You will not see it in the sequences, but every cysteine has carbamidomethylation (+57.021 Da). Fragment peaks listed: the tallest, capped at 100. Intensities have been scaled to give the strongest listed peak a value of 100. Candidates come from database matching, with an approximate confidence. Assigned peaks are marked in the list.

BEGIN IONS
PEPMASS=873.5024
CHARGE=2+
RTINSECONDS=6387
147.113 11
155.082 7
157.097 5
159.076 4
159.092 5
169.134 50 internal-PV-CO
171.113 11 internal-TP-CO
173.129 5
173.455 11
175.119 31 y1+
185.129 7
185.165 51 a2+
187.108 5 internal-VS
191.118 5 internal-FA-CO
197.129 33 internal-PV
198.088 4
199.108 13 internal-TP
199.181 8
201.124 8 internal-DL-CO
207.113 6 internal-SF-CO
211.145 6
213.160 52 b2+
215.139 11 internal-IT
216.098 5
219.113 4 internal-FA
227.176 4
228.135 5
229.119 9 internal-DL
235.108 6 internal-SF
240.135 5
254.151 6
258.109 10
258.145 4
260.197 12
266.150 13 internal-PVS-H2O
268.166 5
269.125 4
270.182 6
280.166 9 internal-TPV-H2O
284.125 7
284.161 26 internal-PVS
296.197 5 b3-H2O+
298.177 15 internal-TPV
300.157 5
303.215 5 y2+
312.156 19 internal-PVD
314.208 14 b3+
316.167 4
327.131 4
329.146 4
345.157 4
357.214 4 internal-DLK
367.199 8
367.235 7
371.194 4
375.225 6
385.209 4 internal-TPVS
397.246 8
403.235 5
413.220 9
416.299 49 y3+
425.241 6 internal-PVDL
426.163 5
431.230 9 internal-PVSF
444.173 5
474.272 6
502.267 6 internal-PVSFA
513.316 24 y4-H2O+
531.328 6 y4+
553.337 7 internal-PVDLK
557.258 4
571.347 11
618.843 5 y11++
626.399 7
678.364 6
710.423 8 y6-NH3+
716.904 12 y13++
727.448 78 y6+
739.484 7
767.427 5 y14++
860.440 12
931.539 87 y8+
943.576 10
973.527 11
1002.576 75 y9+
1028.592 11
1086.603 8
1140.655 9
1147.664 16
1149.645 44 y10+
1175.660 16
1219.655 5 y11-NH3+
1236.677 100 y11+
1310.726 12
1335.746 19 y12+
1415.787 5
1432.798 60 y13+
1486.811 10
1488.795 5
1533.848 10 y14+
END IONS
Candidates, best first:
  VITPVSFAGFPVDLKR | high
Modified residues: none
Formula: C83H132N20O21
Mass error: +1.5 ppm
Explained intensity: 72%
Protein's organism: Fusobacterium nucleatum
Order not shown by the fragments: V1-I2, G9-F10, P11-V12

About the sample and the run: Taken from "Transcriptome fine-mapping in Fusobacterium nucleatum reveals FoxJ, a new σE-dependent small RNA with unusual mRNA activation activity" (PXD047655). This sample is of Fusobacterium nucleatum subsp. nucleatum ATCC 23726 origin. Sample conditions: strain: ATCC 23726; material: cells; genome: NZ_CP028109.1. Protein digestion was performed with trypsin. Recorded with HCD fragmentation (instrument: Orbitrap Fusion).